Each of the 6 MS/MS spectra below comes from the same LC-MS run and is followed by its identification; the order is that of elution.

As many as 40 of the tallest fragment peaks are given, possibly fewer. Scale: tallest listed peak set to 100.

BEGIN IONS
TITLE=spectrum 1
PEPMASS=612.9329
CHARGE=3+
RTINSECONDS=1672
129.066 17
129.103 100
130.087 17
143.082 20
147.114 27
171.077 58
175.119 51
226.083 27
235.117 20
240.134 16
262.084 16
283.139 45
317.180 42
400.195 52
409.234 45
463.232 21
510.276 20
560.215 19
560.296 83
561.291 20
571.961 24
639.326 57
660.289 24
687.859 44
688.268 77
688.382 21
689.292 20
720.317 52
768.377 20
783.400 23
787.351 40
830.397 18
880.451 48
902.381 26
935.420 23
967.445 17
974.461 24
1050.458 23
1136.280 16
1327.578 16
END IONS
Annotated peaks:
147.11 → y1
463.23 → y4
560.30 → y5
720.32 → y6
935.42 → y8
400.20 → b3
560.22 → b4
787.35 → b6
902.38 → b7
129.10 → y1-18
130.09 → y1-17
283.14 → internal-PGQ
Proposed peptides:
1. RDQC(cam)QVDSQC(cam)PGQMK (almost certain)
Molecular formula: C70H117N25O27S3; Explained intensity: 38%; Protein: WAP four-disulfide core domain protein 2 (WFDC2, Q14508); Location: 94-108; Neutral mass: 1835.777 Da

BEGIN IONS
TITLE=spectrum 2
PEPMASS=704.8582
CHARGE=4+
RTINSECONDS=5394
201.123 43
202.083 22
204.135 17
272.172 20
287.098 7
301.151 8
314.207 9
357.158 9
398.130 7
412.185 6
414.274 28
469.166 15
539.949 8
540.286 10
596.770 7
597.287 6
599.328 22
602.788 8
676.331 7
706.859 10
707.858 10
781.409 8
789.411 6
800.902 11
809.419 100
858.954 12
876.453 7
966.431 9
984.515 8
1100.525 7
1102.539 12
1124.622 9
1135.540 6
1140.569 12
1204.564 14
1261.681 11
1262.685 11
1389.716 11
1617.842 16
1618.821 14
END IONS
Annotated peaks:
204.14 → y2
414.27 → y4
1124.62 → y10
1261.68 → y11
1617.84 → y14
809.42 → y14^2+
539.95 → y14^3+
858.95 → y15^2+
201.12 → b2
314.21 → b3
1100.53 → b11
800.90 → y14-17^2+
202.08 → internal-SN
287.10 → internal-GDN
301.15 → internal-SNV
357.16 → internal-PMQ
540.29 → y14^3+ 13C
1262.69 → y11 13C
Proposed peptides:
1. SLLSNVEGDNAVPMQHNNRPTQPLKG (highly likely)
Molecular formula: C118H194N38O40S; Explained intensity: 60%; Protein: Carbonic anhydrase 1 (CA1, P00915); Location: 229-254; Neutral mass: 2815.404 Da

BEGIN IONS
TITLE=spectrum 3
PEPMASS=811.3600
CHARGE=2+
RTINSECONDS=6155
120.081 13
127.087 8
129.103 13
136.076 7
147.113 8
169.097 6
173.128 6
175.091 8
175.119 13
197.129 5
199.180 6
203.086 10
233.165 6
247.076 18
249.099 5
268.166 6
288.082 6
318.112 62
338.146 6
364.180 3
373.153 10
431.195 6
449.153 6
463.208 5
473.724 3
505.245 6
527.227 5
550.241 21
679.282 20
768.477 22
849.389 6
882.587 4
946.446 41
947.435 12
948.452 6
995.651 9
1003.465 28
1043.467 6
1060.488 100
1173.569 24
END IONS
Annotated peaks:
175.12 → y1
463.21 → y3
550.24 → y4
679.28 → y5
849.39 → y7
946.45 → y8
473.72 → y8^2+
1003.47 → y9
1060.49 → y10
1173.57 → y11
203.09 → b2
318.11 → b3
449.15 → b4
1043.47 → y10-17
175.09 → a2
247.08 → internal-MD
268.17 → internal-PGI
Proposed peptides:
1. AMDMLGGPGIESQC(cam)R (almost certain)
Molecular formula: C64H108N20O23S3; Explained intensity: 68%; Protein: Hydroxysteroid dehydrogenase-like protein 2 (HSDL2, Q6YN16); Location: 205-219; Neutral mass: 1620.705 Da

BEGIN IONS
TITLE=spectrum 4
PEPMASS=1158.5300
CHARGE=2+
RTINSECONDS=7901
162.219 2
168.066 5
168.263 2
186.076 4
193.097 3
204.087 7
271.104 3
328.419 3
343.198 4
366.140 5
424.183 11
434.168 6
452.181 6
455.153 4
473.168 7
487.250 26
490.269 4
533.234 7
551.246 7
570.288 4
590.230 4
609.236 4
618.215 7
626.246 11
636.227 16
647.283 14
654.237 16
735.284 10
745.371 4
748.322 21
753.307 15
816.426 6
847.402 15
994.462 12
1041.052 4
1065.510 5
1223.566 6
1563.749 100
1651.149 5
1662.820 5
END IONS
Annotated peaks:
487.25 → y4
647.28 → y5
748.32 → y6
847.40 → y7
994.46 → y8
1065.51 → y9
1223.57 → y11
1563.75 → y15
1662.82 → y16
654.24 → b7
753.31 → b8
473.17 → b6-18
636.23 → b7-18
735.28 → b8-18
626.25 → a7
Proposed peptides:
1. SDSGSGYVPGSVSAAFVTC(cam)PNEK (highly likely)
Molecular formula: C98H150N26O37S; Explained intensity: 70%; Protein: Protein CutA (CUTA, O60888); Location: 57-79; Neutral mass: 2315.045 Da

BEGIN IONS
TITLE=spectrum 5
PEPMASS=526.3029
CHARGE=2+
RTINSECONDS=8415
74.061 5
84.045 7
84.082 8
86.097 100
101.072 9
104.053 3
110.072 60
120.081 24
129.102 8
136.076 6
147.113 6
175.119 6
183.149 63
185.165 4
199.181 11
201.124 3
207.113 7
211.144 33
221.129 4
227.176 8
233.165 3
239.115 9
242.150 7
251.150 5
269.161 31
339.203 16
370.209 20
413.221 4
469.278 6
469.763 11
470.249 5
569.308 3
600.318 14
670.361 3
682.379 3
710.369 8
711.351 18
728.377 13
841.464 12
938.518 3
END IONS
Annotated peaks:
269.16 → y2
370.21 → y3
469.28 → y4
600.32 → y5
728.38 → y6
841.46 → y7
938.52 → y8
469.76 → y8^2+
211.14 → b2
251.15 → y2-18
710.37 → y6-18
711.35 → y6-17
183.15 → a2
201.12 → internal-VT
239.12 → internal-TH
242.15 → internal-LQ
339.20 → internal-PLQ
670.36 → internal-PLQMVT
74.06 → imm(T)
84.05 → imm(Q-17)
86.10 → imm(L/I)
101.07 → imm(Q)
104.05 → imm(M)
110.07 → imm(H)
Proposed peptides:
1. LPLQMVTHL (almost certain)
Molecular formula: C48H82N12O12S; Explained intensity: 81%; Protein: Galectin-4 (LGALS4, P56470); Location: 128-136; Neutral mass: 1050.591 Da

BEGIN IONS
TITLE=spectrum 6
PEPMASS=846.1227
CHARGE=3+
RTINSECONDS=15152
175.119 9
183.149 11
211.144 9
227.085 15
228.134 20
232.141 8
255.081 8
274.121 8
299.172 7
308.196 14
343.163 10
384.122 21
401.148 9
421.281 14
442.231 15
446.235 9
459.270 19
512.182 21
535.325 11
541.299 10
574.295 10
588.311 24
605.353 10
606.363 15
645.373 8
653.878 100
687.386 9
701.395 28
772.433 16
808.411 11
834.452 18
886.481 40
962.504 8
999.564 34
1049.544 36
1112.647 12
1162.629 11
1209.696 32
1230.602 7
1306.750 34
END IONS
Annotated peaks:
175.12 → y1
232.14 → y2
459.27 → y4
588.31 → y5
701.40 → y6
772.43 → y7
886.48 → y8
999.56 → y9
1112.65 → y10
1209.70 → y11
605.35 → y11^2+
1306.75 → y12
653.88 → y12^2+
228.13 → b3
442.23 → b5
541.30 → b6
1230.60 → b12
183.15 → internal-LP-28
211.14 → internal-LP
299.17 → internal-LNA
308.20 → internal-LPP
343.16 → internal-DVQ
421.28 → internal-LPPI
535.33 → internal-PPILN
606.36 → internal-PPILNA
Proposed peptides:
1. GAVVDVQFDEGLPPILNALEVQGR (almost certain)
Molecular formula: C113H182N30O36; Explained intensity: 72%; Protein: ATP synthase F(1) complex subunit beta, mitochondrial (ATP5F1B, P06576); Location: 68-91; Neutral mass: 2535.346 Da

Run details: The analysed material came from Homo sapiens. Conditions of this sample: material: colon mucosa biopsy (sigmoid); clinical group: healthy control; method: nanoLC C18, Q Exactive Plus, positive DDA, label-free. Which fragmentation method? HCD.